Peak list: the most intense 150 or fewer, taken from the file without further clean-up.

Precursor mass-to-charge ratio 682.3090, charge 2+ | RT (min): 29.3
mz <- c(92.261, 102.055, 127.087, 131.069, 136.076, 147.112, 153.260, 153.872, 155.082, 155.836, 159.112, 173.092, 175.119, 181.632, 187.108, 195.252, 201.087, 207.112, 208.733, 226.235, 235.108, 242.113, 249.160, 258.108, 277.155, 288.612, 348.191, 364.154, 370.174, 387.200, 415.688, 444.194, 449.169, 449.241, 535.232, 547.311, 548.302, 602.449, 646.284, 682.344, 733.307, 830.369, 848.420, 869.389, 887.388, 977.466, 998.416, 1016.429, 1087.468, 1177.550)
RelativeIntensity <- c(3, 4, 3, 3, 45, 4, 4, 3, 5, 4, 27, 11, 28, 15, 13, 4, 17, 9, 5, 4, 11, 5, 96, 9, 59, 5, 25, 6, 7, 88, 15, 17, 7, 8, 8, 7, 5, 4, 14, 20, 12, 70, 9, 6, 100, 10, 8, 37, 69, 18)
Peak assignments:
| m/z | ion |
|---|---|
| 102.055 | imm E |
| 127.087 | internal GP-CO |
| 136.076 | imm Y |
| 155.082 | internal GP |
| 173.092 | internal AE-CO |
| 175.119 | y1 |
| 201.087 | internal AE |
| 207.112 | internal YA-CO |
| 235.108 | internal YA |
| 242.113 | internal GPS |
| 249.160 | a2 |
| 258.108 | internal AEG |
| 277.155 | b2 |
| 348.191 | b3 |
| 364.154 | internal YAE |
| 370.174 | y3-NH3 |
| 387.200 | y3 |
| 415.688 | y8(2+) |
| 444.194 | y9(2+) |
| 535.232 | y11-H2O(2+) |
| 646.284 | y6 |
| 733.307 | y7 |
| 830.369 | y8 |
| 869.389 | y9-H2O |
| 887.388 | y9 |
| 998.416 | y10-H2O |
| 1016.429 | y10 |
| 1087.468 | y11 |
Top candidate: LYAEGPSGSDPDR (prob. 99%)
Mods: none
Calculated monoisotopic mass: 1362.6052 Da
Precursor error: -1.3 ppm
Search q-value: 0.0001
Measured neutral mass: 1362.603 Da
Order taken from the database: L1-Y2, G8-D10, P11-D12

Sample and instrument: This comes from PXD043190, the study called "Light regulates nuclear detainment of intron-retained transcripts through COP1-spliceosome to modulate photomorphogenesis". Organism: Arabidopsis thaliana. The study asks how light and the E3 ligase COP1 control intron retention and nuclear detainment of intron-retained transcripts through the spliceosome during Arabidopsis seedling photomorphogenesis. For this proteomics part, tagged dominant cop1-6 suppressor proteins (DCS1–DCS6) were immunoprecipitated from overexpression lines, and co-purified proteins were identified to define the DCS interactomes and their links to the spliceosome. Conditions of this sample: genotype: DCS1 overexpression (YFP tag); treatment: immunoprecipitation bait DCS1 (YFP tag). The proteins were cleaved with trypsin. Instrument: Orbitrap Fusion; fragmentation: HCD.